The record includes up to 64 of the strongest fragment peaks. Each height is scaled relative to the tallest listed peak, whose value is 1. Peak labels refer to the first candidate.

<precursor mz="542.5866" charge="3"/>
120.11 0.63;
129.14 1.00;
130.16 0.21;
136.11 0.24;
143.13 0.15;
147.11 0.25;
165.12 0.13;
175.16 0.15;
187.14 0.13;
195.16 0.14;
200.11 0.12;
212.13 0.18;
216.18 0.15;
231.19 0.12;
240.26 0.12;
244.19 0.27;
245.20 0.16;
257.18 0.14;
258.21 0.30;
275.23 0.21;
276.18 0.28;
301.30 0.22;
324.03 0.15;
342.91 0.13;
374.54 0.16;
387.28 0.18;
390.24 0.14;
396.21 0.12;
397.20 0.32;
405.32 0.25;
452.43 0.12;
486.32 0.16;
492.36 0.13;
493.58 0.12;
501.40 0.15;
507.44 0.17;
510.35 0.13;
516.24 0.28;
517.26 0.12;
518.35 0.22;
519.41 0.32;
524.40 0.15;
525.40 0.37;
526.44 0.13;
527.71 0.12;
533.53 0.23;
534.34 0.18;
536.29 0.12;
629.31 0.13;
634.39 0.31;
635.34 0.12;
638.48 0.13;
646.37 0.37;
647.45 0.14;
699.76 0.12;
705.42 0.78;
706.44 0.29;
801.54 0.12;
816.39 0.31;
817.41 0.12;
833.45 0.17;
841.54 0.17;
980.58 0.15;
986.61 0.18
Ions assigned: immonium F = 120.11, y1-H2O = 129.14, y1 = 147.11, b2-H2O or y2-NH3 = 258.21, y2 = 275.23, b2 = 276.18, b5^2 = 324.03, b3-H2O = 387.28, y3 = 390.24, b6^2 = 397.20, b3 = 405.32, b7-H2O^2 = 452.43, b4 = 518.35, y4 = 519.41, y5 = 634.39, y5+i = 635.34, b5 = 646.37, b5+i = 647.45, y6 = 705.42, y6+i = 706.44, y7 = 833.45, y8 = 980.58
Proposed peptides:
* M[+15.9949]KEIQFQADEDQK - 0.99
PTMs: oxidation on M1; Precursor error: -1.4 ppm; Bond coverage: 11 of 12; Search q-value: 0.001; Observed mass: 1624.738 Da; Order taken from the database: M1-K2

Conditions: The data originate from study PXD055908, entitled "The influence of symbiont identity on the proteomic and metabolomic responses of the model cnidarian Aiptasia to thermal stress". Organism: Exaiptasia diaphana. Sample details: material: host tissue fraction (symbionts removed). The proteins had been digested by trypsin. MS2 spectra: HCD, acquired on Orbitrap Fusion Lumos. Expect fragment mass errors of up to 0.5 m/z.